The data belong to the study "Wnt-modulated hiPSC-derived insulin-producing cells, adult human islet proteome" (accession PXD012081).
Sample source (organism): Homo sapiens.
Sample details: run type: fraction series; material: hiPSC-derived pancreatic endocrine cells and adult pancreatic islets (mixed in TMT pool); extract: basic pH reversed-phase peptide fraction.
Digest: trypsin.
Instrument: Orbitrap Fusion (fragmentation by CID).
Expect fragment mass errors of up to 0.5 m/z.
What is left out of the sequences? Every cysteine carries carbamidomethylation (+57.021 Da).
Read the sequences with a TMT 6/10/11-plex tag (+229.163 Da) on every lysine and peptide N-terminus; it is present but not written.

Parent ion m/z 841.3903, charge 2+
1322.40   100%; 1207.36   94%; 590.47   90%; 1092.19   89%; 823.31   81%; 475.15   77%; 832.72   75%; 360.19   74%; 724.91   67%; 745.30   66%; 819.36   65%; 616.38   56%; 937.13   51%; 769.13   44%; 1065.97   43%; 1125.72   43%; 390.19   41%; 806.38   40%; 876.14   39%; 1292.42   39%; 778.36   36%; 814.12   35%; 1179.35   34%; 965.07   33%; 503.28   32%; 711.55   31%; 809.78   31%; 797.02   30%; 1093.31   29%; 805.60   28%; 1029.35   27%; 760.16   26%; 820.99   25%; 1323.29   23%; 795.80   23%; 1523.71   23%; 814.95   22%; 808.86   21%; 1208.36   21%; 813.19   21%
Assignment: CLLEMTDDDANR
Confidence: near certain
Molecular formula: C64[13C]4H113N18[15N]O26S2
Mass error: +0.6 ppm
Share of listed intensity explained: 48%
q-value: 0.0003
From protein: Focadhesin (FOCAD, Q5VW36)
Residues: 1559-1570
Species: Homo sapiens
Observed mass: 1680.766 Da
Order taken from the database: T6-D8, A10-R12
Marked peaks:
- 360.19: y3
- 390.19: b1
- 475.15: y4 or a2
- 503.28: b2
- 590.47: y10++ or y5
- 616.38: b3
- 745.30: b4
- 806.38: y7
- 876.14: b5
- 937.13: y8
- 1179.35: y10
- 1207.36: b8
- 1208.36: b8 13C
- 1292.42: y11
- 1322.40: b9
- 1323.29: b9 13C